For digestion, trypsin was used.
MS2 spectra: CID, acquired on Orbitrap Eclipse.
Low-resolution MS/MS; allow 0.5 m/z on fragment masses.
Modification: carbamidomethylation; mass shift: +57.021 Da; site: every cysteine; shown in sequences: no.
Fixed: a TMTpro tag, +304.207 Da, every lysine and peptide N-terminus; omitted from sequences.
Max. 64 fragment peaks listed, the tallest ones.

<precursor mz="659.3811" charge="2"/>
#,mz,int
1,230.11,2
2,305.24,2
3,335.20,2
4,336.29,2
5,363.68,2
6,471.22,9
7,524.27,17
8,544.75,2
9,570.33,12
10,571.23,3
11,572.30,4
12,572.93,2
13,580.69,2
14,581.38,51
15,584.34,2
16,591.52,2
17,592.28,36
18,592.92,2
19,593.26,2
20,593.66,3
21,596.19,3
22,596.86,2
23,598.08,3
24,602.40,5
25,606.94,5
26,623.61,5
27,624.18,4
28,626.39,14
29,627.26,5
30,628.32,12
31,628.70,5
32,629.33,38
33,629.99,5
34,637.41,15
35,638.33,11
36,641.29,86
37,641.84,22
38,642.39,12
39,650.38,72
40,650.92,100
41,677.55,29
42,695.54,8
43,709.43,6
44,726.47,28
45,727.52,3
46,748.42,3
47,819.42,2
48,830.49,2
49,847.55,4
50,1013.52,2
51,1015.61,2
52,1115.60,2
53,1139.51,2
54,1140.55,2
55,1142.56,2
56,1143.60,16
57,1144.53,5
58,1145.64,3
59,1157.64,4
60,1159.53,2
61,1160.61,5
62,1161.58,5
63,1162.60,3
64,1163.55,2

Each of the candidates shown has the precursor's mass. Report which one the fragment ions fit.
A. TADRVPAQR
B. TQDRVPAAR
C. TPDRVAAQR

Option A. Per candidate, the matched b and y ions number 10 for A, 3 for B and 4 for C.

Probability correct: 99%
Matched peaks: 471.22: y4+ | 570.33: y5+ | 726.47: y6+ | 363.68: y6++ | 592.28: b3+ | 748.42: b4+ | 847.55: b5+ | 1015.61: b7+ | 1143.60: b8+ | 709.43: y6-NH3+ | 819.42: a5+ | 1115.60: a8+ | 650.38: prec-H2O++ | 571.23: y5+ M+1 | 727.52: y6+ M+1 | 1144.53: b8+ M+1